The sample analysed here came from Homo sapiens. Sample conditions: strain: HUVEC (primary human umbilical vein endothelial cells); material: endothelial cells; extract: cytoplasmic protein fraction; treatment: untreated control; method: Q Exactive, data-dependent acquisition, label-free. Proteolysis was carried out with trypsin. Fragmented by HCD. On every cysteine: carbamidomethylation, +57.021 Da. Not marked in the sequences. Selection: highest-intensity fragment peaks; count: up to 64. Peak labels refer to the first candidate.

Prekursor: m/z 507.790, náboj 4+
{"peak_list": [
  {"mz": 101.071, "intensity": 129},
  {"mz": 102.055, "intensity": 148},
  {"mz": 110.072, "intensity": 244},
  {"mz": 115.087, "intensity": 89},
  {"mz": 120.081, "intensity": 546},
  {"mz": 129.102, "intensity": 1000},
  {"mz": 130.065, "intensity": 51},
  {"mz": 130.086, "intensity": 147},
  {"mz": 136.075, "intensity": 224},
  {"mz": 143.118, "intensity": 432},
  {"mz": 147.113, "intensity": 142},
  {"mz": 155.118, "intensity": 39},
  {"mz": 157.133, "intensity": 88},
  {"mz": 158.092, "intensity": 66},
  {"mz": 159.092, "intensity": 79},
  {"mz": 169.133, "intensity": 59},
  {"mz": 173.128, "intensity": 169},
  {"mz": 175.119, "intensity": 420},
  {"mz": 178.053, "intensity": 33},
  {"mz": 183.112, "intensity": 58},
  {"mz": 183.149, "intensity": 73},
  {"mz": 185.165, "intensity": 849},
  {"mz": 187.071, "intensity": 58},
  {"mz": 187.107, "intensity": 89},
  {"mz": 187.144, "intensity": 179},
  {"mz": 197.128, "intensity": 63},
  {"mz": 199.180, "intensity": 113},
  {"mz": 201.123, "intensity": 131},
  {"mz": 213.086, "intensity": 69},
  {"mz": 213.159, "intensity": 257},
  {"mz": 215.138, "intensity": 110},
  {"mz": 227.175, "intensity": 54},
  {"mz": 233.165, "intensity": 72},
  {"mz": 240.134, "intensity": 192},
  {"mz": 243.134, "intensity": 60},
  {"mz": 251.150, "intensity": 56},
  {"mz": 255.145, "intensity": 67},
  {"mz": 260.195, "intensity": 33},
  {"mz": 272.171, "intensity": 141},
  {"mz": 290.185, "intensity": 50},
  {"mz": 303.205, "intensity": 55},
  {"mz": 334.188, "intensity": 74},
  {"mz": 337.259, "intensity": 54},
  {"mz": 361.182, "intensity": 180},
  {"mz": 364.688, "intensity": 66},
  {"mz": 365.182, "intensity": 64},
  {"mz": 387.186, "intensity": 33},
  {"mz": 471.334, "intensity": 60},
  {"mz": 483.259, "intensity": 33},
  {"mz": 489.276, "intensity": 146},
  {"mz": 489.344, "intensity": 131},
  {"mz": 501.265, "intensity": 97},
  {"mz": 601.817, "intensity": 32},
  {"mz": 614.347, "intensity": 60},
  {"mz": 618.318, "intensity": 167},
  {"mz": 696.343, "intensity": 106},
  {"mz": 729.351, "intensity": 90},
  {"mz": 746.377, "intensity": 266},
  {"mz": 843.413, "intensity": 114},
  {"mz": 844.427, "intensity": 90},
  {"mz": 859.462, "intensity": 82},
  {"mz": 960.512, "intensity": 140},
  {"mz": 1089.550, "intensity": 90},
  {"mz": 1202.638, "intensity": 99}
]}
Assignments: 185.165 (a(2)); 175.119 (y(1)); 746.377 (y(6)); 213.159 (b(2)); 361.182 (y(3)); 618.318 (y(5)); 102.055 (immonium E); 489.276 (y(4)); 960.512 (y(8)); 101.071 (immonium Q); 1202.638 (y(10)); 729.351 (y(6)-NH3); 1089.550 (y(9)); 859.462 (y(7)); 158.092 (y(1)-NH3); 364.688 (y(6)-H2O^2); 365.182 (y(6)-NH3^2); 387.186 (internal LSGE); 601.817 (y(10)^2)
Peptide candidates:
#1 LVLSGEKVLETLQEKGER (confidence 0.99)
Mods: none
Intensity explained: 36%
Bonds covered: 10 of 17
Protein match: Glutamate--cysteine ligase catalytic subunit (GCLC, P48506)
Position in protein: 67-84
Measured neutral mass: 2027.131 Da
Order not fixed by the main ion series: L1-V2, L3-V8, G16-E17